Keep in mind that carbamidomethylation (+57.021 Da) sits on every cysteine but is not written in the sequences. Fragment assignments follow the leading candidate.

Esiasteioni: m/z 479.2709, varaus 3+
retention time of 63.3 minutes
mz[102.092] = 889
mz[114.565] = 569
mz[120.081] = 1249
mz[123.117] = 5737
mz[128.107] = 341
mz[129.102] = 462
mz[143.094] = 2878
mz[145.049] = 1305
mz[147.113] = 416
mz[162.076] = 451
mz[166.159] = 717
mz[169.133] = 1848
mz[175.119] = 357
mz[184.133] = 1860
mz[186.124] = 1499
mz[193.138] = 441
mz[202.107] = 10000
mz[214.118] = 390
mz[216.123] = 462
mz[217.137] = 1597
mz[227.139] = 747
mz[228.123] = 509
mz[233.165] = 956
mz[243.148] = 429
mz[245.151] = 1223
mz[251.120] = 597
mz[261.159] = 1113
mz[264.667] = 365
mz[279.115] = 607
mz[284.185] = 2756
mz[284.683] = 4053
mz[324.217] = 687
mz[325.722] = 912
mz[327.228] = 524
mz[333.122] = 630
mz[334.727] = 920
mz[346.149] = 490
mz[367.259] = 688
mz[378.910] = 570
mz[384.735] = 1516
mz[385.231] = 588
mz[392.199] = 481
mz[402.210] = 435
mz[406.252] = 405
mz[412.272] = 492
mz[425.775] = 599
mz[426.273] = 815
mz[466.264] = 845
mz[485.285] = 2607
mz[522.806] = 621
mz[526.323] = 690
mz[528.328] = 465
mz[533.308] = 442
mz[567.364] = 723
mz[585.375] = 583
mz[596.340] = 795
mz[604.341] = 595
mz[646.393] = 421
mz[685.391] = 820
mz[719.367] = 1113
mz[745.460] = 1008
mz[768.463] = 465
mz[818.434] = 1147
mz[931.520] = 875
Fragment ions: 120.081 [F immonium], 175.119 [y1], 217.137 [a2], 392.199 [b3], 466.264 [y8^2+], 522.806 [y9^2+], 596.340 [y10^2+], 604.341 [y5], 719.367 [y6], 818.434 [y7], 931.520 [y8]
Top candidate: IMFLLVDKETAR (highly likely)
PTMs: none
Elemental formula: C65H110N16O18S
Monoisotopic mass: 1434.7905 Da
Share of listed intensity explained: 13%
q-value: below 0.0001
Observed mass: 1434.791 Da
Likely also present: NVVIWSIK (2+), giving 147.113 [y1], 214.118 [b2], 426.273 [b4], 533.308 [y4], 646.393 [y5], 745.460 [y6]

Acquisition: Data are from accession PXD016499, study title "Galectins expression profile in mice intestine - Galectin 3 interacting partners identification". Origin (species): Mus musculus. Jejunum enterocyte lysates (Triton X-100/NP40); lactose-agarose pull-down with on-bead trypsin/LysC digestion, or Gal3-His Ni-NTA pull-down, SDS-PAGE band, in-gel digestion, StageTip desalting; nanoLC-MS/MS on Q Exactive HF-X or Orbitrap Fusion. Sample details: strain: C57BL/6; material: jejunum enterocytes. Cleaved with trypsin. The fragmentation method was HCD.